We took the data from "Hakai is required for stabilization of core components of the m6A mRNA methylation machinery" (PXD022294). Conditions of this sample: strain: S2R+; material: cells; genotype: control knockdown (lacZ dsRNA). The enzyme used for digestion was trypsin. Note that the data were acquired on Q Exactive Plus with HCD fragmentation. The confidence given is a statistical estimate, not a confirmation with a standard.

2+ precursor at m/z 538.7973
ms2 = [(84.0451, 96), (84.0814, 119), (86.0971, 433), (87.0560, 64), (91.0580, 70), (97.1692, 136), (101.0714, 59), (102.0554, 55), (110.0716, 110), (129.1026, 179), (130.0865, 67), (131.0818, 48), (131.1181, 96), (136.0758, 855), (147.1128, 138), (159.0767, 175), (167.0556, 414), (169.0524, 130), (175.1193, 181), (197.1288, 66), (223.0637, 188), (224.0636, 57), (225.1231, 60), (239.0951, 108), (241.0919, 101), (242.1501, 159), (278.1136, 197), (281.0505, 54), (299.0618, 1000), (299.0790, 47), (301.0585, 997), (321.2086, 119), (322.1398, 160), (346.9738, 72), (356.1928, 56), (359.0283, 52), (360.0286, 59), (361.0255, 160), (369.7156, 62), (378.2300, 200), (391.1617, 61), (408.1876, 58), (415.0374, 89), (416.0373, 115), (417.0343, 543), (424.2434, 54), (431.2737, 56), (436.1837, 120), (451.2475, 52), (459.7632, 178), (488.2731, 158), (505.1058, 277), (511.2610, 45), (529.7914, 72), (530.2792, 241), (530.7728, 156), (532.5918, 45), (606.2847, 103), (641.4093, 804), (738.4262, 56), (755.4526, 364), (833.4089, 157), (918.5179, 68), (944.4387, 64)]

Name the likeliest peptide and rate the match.
TGYNPIQKR - secure, 99%

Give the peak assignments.
imm. Q-NH3 = 84.0451; imm. K-NH3 = 84.0814; imm. L/I = 86.0971; imm. N = 87.0560; imm. Q = 101.0714; a2 = 131.0818; imm. Y = 136.0758; b2 = 159.0767; y1 = 175.1193; y5++ = 321.2086; b3 = 322.1398; y6-NH3++ = 369.7156; y6++ = 378.2300; a4 = 408.1876; y3 = 431.2737; b4 = 436.1837; y7-NH3++ = 451.2475; y7++ = 459.7632; y8++ = 488.2731; precursor-H2O++ = 529.7914; precursor-NH3++ = 530.2792; y5 = 641.4093; y6-NH3 = 738.4262; y6 = 755.4526; y7 = 918.5179

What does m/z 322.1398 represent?
That's b3 at m/z 322.1398, in other words the first 3 residues (TGY), charge 1+.

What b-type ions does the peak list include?
b2, b3 and b4.

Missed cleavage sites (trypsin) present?
1, C-terminal to K8.

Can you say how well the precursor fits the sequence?
Calc. m/z 538.7960, error +2.4 ppm.